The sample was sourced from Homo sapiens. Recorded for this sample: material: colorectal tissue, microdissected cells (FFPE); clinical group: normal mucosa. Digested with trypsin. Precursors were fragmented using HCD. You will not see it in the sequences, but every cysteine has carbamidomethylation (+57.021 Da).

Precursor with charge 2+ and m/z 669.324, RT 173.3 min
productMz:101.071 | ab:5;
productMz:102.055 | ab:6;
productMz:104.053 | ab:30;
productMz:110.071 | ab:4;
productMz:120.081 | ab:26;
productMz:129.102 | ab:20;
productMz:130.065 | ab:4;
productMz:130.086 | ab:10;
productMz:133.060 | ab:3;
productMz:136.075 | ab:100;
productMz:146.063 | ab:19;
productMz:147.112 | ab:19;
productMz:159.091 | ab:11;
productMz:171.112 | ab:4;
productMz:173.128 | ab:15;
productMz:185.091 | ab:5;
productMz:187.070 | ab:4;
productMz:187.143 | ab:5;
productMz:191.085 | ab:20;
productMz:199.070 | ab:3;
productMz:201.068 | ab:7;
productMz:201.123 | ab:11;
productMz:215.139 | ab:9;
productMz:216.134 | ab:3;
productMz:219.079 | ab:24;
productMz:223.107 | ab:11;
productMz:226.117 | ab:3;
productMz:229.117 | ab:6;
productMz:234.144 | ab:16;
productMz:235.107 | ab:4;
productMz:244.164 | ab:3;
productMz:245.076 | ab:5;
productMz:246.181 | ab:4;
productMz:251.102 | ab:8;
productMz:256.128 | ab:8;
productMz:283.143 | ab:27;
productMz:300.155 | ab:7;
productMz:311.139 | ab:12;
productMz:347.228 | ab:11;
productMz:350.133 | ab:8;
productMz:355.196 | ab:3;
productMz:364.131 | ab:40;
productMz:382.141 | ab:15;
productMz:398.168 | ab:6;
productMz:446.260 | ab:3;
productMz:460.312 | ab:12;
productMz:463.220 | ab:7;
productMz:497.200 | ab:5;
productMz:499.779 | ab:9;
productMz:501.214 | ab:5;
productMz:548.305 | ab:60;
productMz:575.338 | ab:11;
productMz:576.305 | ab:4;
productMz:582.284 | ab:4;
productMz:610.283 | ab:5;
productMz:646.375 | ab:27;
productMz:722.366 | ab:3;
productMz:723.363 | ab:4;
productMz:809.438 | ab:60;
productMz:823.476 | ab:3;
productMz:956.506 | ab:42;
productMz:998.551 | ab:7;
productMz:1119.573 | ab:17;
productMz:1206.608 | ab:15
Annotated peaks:
* 147.112 = y1 +K
* 234.144 = y2 +S
* 347.228 = y3 +L
* 460.312 = y4 +L
* 575.338 = y5 +D
* 646.375 = y6 +A
* 809.438 = y7 +Y
* 956.506 = y8 +F
* 1119.573 = y9 +Y
* 1206.608 = y10 +S
* 219.079 = b2 +MS
* 382.141 = b3 +Y
* 129.102 = y1-H2O
* 130.086 = y1-NH3
* 216.134 = y2-H2O
* 201.068 = b2-H2O
* 364.131 = b3-H2O
* 191.085 = a2
* 173.128 = int. LS-CO
* 187.070 = int. AD
* 201.123 = int. LS
* 223.107 = int. SY-CO
* 229.117 = int. DL
* 235.107 = int. YA
* 251.102 = int. SY
* 283.143 = int. YF-CO
* 300.155 = int. ADL
* 311.139 = int. YF
* 350.133 = int. YAD
* 398.168 = int. SYF
* 463.220 = int. YADL
* 497.200 = int. FYAD
* 104.053 = imm(M)
* 120.081 = imm(F)
* 136.075 = imm(Y)
Top candidate: MSYFYADLLSK
Confidence in the match: 99%
Alternative assignments: none
From protein: Tetratricopeptide repeat protein 39A (TTC39A, Q5SRH9)
Residues: 371-381
Taxon: Homo sapiens